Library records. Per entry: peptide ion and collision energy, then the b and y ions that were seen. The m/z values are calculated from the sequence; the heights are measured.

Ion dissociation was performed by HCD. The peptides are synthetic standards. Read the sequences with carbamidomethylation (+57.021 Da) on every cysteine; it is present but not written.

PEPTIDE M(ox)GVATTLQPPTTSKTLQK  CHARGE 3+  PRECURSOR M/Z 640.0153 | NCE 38
147.1128 (27%) (y_1)
205.0641 (51%) (b_2)
275.1714 (6%) (y_2)
304.1326 (74%) (b_3)
375.1697 (16%) (b_4)
388.2554 (7%) (y_3)
453.7664 (3%) (y_8 2+)
476.2173 (5%) (b_5)
489.3031 (16%) (y_4)
502.2928 (28%) (y_9 2+)
550.8192 (70%) (y_10 2+)
577.2650 (12%) (b_6)
617.3981 (10%) (y_5)
690.3491 (3%) (b_7)
704.4301 (14%) (y_6)
805.4778 (16%) (y_7)
818.4077 (2%) (b_8)
857.4909 (12%) (y_16 2+)
906.5255 (17%) (y_8)
1003.5782 (48%) (y_9)
1100.6310 (100%) (y_10)

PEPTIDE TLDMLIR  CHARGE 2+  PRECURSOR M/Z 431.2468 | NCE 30
175.1190 (26%) (y_1)
215.1390 (19%) (b_2)
288.2030 (9%) (y_2)
330.1660 (9%) (b_3)
401.2871 (10%) (y_3)
532.3276 (28%) (y_4)
647.3545 (100%) (y_5)
760.4386 (7%) (y_6)

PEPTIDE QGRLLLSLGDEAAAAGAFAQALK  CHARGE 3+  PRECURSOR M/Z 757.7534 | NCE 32
147.1128 (14%) (y_1)
260.1969 (7%) (y_2)
331.2340 (10%) (y_3)
339.2027 (2%) (y_6 2+)
342.1884 (4%) (b_3)
384.7400 (5%) (b_7 2+)
441.2820 (5%) (b_8 2+)
455.2725 (3%) (b_4)
459.2926 (14%) (y_4)
469.7927 (4%) (b_9 2+)
509.7876 (2%) (y_11 2+)
527.3062 (33%) (b_10 2+)
530.3297 (16%) (y_5)
568.3566 (13%) (b_5)
591.8275 (53%) (b_11 2+)
609.8275 (2%) (y_13 2+)
627.3461 (44%) (b_12 2+)
662.8646 (20%) (b_13 2+)
677.3981 (23%) (y_6)
681.4406 (32%) (b_6)
698.3832 (5%) (b_14 2+)
733.9017 (3%) (b_15 2+)
748.4352 (17%) (y_7)
762.4125 (2%) (b_16 2+)
768.4727 (18%) (b_7)
805.4567 (100%) (y_8)
852.4518 (2%) (y_18 2+)
876.4938 (64%) (y_9)
881.5567 (19%) (b_8)
908.9938 (12%) (y_19 2+)
938.5782 (13%) (b_9)
947.5309 (54%) (y_10)
1018.5680 (33%) (y_11)
1053.6051 (18%) (b_10)
1089.6051 (12%) (y_12)
1182.6477 (10%) (b_11)
1253.6848 (8%) (b_12)
1324.7219 (5%) (b_13)

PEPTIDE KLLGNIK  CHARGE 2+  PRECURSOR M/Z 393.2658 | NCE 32
147.1128 (31%) (y_1)
242.1863 (11%) (b_2)
260.1969 (18%) (y_2)
355.2704 (5%) (b_3)
374.2398 (10%) (y_3)
412.2918 (2%) (b_4)
431.2613 (47%) (y_4)
526.3348 (6%) (b_5)
544.3453 (100%) (y_5)
639.4188 (5%) (b_6)
657.4294 (84%) (y_6)

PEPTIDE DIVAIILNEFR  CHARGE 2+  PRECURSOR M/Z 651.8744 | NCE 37
175.1190 (21%) (y_1)
229.1183 (100%) (b_2)
322.1874 (37%) (y_2)
328.1867 (71%) (b_3)
399.2238 (46%) (b_4)
451.2299 (6%) (y_3)
512.3079 (8%) (b_5)
565.2729 (28%) (y_4)
678.3569 (52%) (y_5)
791.4410 (76%) (y_6)
904.5251 (48%) (y_7)
975.5622 (65%) (y_8)
1074.6306 (23%) (y_9)

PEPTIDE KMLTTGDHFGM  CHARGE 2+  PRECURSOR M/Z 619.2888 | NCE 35
150.0583 (29%) (y_1)
207.0798 (33%) (y_2)
260.1427 (42%) (b_2)
354.1482 (29%) (y_3)
373.2268 (42%) (b_3)
442.7184 (100%) (b_8 2+)
474.2745 (8%) (b_4)
491.2071 (75%) (y_4)
516.2526 (12%) (b_9 2+)
544.7633 (21%) (b_10 2+)
575.3221 (4%) (b_5)
606.2341 (12%) (y_5)
663.2555 (33%) (y_6)
747.3705 (79%) (b_7)
764.3032 (46%) (y_7)
865.3509 (71%) (y_8)
884.4294 (63%) (b_8)
978.4349 (79%) (y_9)
1109.4755 (46%) (y_10)

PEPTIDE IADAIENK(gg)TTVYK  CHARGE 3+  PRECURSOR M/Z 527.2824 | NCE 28
147.1128 (21%) (y_1)
185.1284 (45%) (b_2)
300.1554 (24%) (b_3)
310.1761 (41%) (y_2)
371.1925 (20%) (b_4)
409.2445 (11%) (y_3)
427.2425 (5%) (y_6 2+)
484.2766 (12%) (b_5)
510.2922 (21%) (y_4)
548.7853 (11%) (y_8 2+)
605.3273 (33%) (y_9 2+)
611.3399 (40%) (y_5)
613.3192 (2%) (b_6)
640.8459 (26%) (y_10 2+)
698.3594 (66%) (y_11 2+)
727.3621 (1%) (b_7)
733.8779 (100%) (y_12 2+)
853.4778 (13%) (y_6)
967.5207 (32%) (y_7)
969.5000 (2%) (b_8)
1096.5634 (47%) (y_8)
1209.6473 (5%) (y_9)
1280.6844 (1%) (y_10)

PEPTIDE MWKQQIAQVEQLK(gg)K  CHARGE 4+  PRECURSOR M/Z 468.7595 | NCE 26
147.1128 (16%) (y_1)
251.6710 (4%) (y_3 2+)
315.7003 (5%) (y_4 2+)
318.1271 (19%) (b_2)
351.6732 (10%) (b_5 2+)
380.2216 (4%) (y_5 2+)
389.2507 (47%) (y_2)
408.2153 (14%) (b_6 2+)
443.7338 (19%) (b_7 2+)
446.2220 (4%) (b_3)
502.3347 (77%) (y_3)
507.7631 (100%) (b_8 2+)
518.9703 (7%) (y_12 3+)
529.3036 (18%) (y_8 2+)
557.2973 (62%) (b_9 2+)
574.2806 (5%) (b_4)
580.9967 (38%) (y_13 3+)
621.8186 (15%) (b_10 2+)
630.3933 (86%) (y_4)
702.3392 (13%) (b_5)
759.4359 (45%) (y_5)
815.4233 (12%) (b_6)
858.5043 (26%) (y_6)
886.4604 (16%) (b_7)
986.5629 (10%) (y_7)
1014.5189 (13%) (b_8)

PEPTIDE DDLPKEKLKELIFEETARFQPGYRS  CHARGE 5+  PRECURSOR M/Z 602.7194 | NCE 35
106.0499 (5%) (y_1)
231.0612 (25%) (b_2)
262.1510 (2%) (y_2)
290.1479 (20%) (y_5 2+)
344.1452 (9%) (b_3)
425.2143 (6%) (y_3)
482.2358 (15%) (y_4)
505.7620 (4%) (y_8 2+)
529.9232 (1%) (y_13 3+)
534.3084 (4%) (b_9 2+)
541.2805 (34%) (y_9 2+)
566.9819 (1%) (b_14 3+)
579.2885 (42%) (y_5)
591.8044 (92%) (y_10 2+)
598.8297 (5%) (b_10 2+)
605.3126 (2%) (y_15 3+)
648.3268 (10%) (y_16 3+)
655.3718 (23%) (b_11 2+)
656.3256 (100%) (y_11 2+)
667.3577 (2%) (b_17 3+)
711.9138 (20%) (b_12 2+)
719.3914 (2%) (b_18 3+)
720.8469 (60%) (y_12 2+)
785.4480 (10%) (b_13 2+)
794.3812 (23%) (y_13 2+)
811.1005 (1%) (b_20 3+)
849.9693 (5%) (b_14 2+)
854.4155 (2%) (y_7)
939.5146 (2%) (b_8)

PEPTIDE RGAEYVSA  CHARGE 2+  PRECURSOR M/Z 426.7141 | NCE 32
177.0870 (74%) (y_2)
285.1670 (3%) (b_3)
414.2096 (59%) (b_4)
577.2729 (100%) (b_5)
676.3413 (41%) (b_6)
763.3734 (5%) (b_7)

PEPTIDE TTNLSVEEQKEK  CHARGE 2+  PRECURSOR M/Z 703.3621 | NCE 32
147.1128 (10%) (y_1)
203.1026 (28%) (b_2)
276.1554 (9%) (y_2)
317.1456 (39%) (b_3)
404.2504 (13%) (y_3)
430.2296 (13%) (b_4)
488.7509 (5%) (y_8 2+)
517.2617 (4%) (b_5)
532.3090 (12%) (y_4)
545.2930 (6%) (y_9 2+)
602.3144 (26%) (y_10 2+)
616.3301 (2%) (b_6)
652.8383 (12%) (y_11 2+)
661.3515 (15%) (y_5)
745.3727 (1%) (b_7)
790.3941 (35%) (y_6)
889.4625 (36%) (y_7)
976.4946 (100%) (y_8)
1089.5786 (26%) (y_9)
1203.6216 (24%) (y_10)
1259.6113 (3%) (b_11)

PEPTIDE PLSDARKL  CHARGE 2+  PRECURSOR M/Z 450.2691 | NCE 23
132.1019 (6%) (y_1)
211.1441 (31%) (b_2)
260.1969 (2%) (y_2)
298.1761 (4%) (b_3)
345.2007 (2%) (y_6 2+)
384.7218 (12%) (b_7 2+)
401.7427 (8%) (y_7 2+)
413.2031 (6%) (b_4)
487.3351 (14%) (y_4)
602.3621 (8%) (y_5)
689.3940 (100%) (y_6)
768.4363 (3%) (b_7)
802.4781 (26%) (y_7)

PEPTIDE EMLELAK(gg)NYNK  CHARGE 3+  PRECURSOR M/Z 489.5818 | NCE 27
147.1128 (25%) (y_1)
261.0904 (16%) (b_2)
261.1557 (33%) (y_2)
374.1744 (5%) (b_3)
390.7036 (41%) (y_5 2+)
424.2191 (25%) (y_3)
426.2221 (58%) (y_6 2+)
465.2417 (4%) (b_7 2+)
482.7642 (76%) (y_7 2+)
503.2170 (10%) (b_4)
538.2620 (100%) (y_4)
547.2855 (25%) (y_8 2+)
603.8275 (34%) (y_9 2+)
616.3011 (3%) (b_5)
780.3999 (39%) (y_5)
851.4370 (46%) (y_6)
964.5211 (23%) (y_7)
1093.5636 (6%) (y_8)